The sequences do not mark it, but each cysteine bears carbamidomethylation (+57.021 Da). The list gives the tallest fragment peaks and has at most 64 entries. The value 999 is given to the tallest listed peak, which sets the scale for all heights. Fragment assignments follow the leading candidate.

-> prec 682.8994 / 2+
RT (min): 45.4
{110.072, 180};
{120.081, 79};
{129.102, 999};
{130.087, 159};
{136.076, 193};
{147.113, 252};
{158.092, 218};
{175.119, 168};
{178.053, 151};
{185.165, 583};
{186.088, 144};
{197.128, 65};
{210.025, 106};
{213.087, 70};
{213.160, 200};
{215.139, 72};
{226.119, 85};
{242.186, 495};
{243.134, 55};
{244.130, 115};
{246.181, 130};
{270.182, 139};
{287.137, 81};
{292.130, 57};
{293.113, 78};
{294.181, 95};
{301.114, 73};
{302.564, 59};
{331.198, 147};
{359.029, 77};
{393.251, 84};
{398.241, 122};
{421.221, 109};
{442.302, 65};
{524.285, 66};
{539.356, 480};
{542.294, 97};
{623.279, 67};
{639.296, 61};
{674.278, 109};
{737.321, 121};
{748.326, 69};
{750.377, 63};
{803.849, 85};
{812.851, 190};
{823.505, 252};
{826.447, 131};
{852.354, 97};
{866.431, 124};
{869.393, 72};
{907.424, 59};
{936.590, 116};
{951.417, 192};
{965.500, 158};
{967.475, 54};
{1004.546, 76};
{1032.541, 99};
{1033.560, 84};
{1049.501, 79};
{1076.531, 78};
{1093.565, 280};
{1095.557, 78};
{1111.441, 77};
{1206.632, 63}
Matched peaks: 147.11 y1; 246.18 y2; 442.30 y4; 539.36 y5; 823.51 y8; 936.59 y9; 186.09 b2; 301.11 b3; 542.29 b5; 826.45 b8; 129.10 y1-H2O; 130.09 y1-NH3; 524.29 b5-H2O; 158.09 a2; 294.18 internal VPP; 393.25 internal VPPV; 398.24 internal LGQV
Sequence: NADKLGQVPPVVK
Reliability: 99%
Molecular formula: C61H105N17O18 | Explained intensity: 38% | Cleavages seen: 8 of 12 | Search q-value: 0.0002 | Protein: Nucleosome assembly protein NAP-1 (GEV33_010824, A0A8J6HDA7) | Protein positions: 46-58 | Measured neutral mass: 1363.784 Da | Order taken from the database: N1-A2, G6-V8, P10-V11

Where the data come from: Sample source (organism): Tenebrio molitor. The sample: material: ovary; time: 1 days post-eclosion. Protease for the digest: trypsin. Fragment spectra were generated by HCD and measured on Q Exactive HF.